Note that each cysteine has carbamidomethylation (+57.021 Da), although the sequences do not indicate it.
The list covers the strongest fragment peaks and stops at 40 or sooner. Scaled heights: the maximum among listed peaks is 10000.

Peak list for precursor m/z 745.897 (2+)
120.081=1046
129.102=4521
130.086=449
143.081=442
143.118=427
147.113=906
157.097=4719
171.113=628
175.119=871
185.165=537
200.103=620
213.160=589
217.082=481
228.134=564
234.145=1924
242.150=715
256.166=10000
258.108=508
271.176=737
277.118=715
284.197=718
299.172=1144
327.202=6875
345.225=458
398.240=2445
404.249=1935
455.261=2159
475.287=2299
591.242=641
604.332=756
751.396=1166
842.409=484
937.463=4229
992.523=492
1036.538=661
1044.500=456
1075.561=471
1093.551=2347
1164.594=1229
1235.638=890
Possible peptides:
1. (+43.01)-IVAAGVGEFEAGISK [99%]
Modifications: carbamylation on the N-terminus
Elemental formula: C66H107N17O22
Calculated mass: 1489.7777 Da
Explained intensity: 89%
Cleavages seen: 12 of 14
Precursor neutral mass: 1489.779 Da
Identified fragments: 256.166 = b2; 327.202 = b3; 157.097 = b1; 129.102 = a1; 937.463 = y9; 398.240 = b4; 1093.551 = y11; 475.287 = y5; 455.261 = b5; 404.249 = y4; 234.145 = y2; 1164.594 = y12; 751.396 = y7; 299.172 = internal VAAG; 120.081 = imm(F); 147.113 = y1; 1235.638 = y13; 604.332 = y6; 242.150 = internal VAA; 277.118 = internal EF; 1036.538 = y10; 171.113 = internal VA; 200.103 = internal AAG; 228.134 = internal AGV; 258.108 = internal EAG; 130.086 = y1-NH3; 143.081 = internal AA; 143.118 = internal VA-CO

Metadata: Organism: Homo sapiens. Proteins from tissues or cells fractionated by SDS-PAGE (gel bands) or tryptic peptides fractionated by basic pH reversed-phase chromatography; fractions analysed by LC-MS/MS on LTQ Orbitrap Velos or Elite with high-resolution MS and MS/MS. The sample: clinical group: histologically normal; time: adult; material: monocytes; extract: basic reversed-phase peptide fractionation; method: basic reversed-phase fractionation, LTQ Orbitrap Elite; fraction: 11. MS/MS fragmentation: HCD.